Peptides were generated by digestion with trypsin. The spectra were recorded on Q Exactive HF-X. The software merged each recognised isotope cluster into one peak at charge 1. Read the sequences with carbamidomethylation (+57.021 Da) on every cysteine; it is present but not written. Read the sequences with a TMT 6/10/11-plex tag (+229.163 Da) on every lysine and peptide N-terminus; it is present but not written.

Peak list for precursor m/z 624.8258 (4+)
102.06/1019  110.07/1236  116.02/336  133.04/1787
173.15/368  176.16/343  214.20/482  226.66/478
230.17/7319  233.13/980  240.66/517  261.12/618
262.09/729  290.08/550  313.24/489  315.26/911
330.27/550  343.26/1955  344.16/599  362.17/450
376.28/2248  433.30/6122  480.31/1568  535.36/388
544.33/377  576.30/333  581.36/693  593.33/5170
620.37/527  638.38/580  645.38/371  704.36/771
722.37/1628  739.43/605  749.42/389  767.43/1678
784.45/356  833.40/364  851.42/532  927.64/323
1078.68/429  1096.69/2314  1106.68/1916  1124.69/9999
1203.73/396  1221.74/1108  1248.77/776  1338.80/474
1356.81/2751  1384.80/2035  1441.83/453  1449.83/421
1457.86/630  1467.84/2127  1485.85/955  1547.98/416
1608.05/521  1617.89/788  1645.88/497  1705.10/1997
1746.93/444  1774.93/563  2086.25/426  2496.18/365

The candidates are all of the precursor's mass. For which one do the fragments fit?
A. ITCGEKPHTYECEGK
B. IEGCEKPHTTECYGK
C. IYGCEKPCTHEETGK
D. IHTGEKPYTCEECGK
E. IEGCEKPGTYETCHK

It's D: IHTGEKPYTCEECGK.

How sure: 99%
What each peak is: 102.06 [E immonium], 110.07 [H immonium], 133.04 [C(cam) immonium], 230.17 [tag ion], 233.13 [int PY-CO], 240.66 [b2²⁺], 261.12 [int PY], 262.09 [int TC], 290.08 [int CE], 315.26 [a1], 343.26 [b1], 344.16 [int PYT-H2O], 362.17 [int PYT], 376.28 [y1], 433.30 [y2], 480.31 [b2], 544.33 [int GEK], 576.30 [y3-NH3], 581.36 [b3], 593.33 [y3], 620.37 [b4-H2O], 638.38 [b4], 645.38 [int TGEK], 704.36 [y4-H2O], 722.37 [y4], 739.43 [a5], 749.42 [b5-H2O], 767.43 [b5], 833.40 [y5-H2O], 851.42 [y5], 1096.69 [a6], 1106.68 [b6-H2O], 1124.69 [b6], 1203.73 [b7-H2O], 1221.74 [b7], 1356.81 [a8], 1384.80 [b8], 1457.86 [a9], 1467.84 [b9-H2O], 1485.85 [b9], 1617.89 [a10], 1645.88 [b10], 1746.93 [a11], 1774.93 [b11]